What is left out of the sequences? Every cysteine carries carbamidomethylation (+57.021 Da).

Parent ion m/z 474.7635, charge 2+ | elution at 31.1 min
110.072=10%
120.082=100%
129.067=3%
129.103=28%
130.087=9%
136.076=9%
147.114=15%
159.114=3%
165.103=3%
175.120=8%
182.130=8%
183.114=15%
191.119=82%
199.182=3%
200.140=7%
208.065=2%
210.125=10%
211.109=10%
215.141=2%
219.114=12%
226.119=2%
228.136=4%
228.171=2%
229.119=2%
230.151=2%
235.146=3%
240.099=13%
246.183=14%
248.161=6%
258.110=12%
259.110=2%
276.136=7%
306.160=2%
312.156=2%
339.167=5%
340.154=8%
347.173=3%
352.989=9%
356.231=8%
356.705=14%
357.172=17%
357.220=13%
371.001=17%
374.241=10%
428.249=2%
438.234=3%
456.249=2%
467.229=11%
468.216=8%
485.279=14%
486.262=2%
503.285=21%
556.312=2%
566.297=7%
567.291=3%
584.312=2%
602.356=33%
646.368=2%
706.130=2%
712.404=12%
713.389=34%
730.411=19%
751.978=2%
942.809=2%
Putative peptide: AFQVEQVK
Confidence in the match: almost certain, 99%
Elemental formula: C43H69N11O13 | Mass error: +5.1 ppm | Intensity explained: 70% | Bond coverage: 6 of 7 | Precursor neutral mass: 947.512 Da | Stretches of unproven order: A1-F2
Fragment matches:
110.072=10% n/a
120.082=100% immonium F
129.067=3% n/a
129.103=28% y(1)-H2O
130.087=9% y(1)-NH3
136.076=9% n/a
147.114=15% y(1)
159.114=3% n/a
165.103=3% n/a
175.120=8% n/a
182.130=8% n/a
183.114=15% n/a
191.119=82% a(2)
199.182=3% n/a
200.140=7% internal QV-CO
208.065=2% n/a
210.125=10% n/a
211.109=10% internal VE-H2O
215.141=2% n/a
219.114=12% b(2)
226.119=2% n/a
228.136=4% internal QV
228.171=2% y(2)-H2O
229.119=2% internal VE
230.151=2% n/a
235.146=3% n/a
240.099=13% internal EQ-H2O
246.183=14% y(2)
248.161=6% n/a
258.110=12% internal EQ
259.110=2% n/a
276.136=7% internal FQ
306.160=2% n/a
312.156=2% n/a
339.167=5% n/a
340.154=8% n/a
347.173=3% b(3)
352.989=9% n/a
356.231=8% y(3)-H2O
356.705=14% y(6)-H2O++
357.172=17% n/a
357.220=13% n/a
371.001=17% n/a
374.241=10% y(3)
428.249=2% n/a
438.234=3% n/a
456.249=2% internal VEQV
467.229=11% n/a
468.216=8% n/a
485.279=14% y(4)-H2O
486.262=2% y(4)-NH3
503.285=21% y(4)
556.312=2% n/a
566.297=7% n/a
567.291=3% n/a
584.312=2% n/a
602.356=33% y(5)
646.368=2% n/a
706.130=2% n/a
712.404=12% y(6)-H2O
713.389=34% y(6)-NH3
730.411=19% y(6)
751.978=2% n/a
942.809=2% n/a

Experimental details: The biological source of the sample is Homo sapiens. Fragmented using HCD.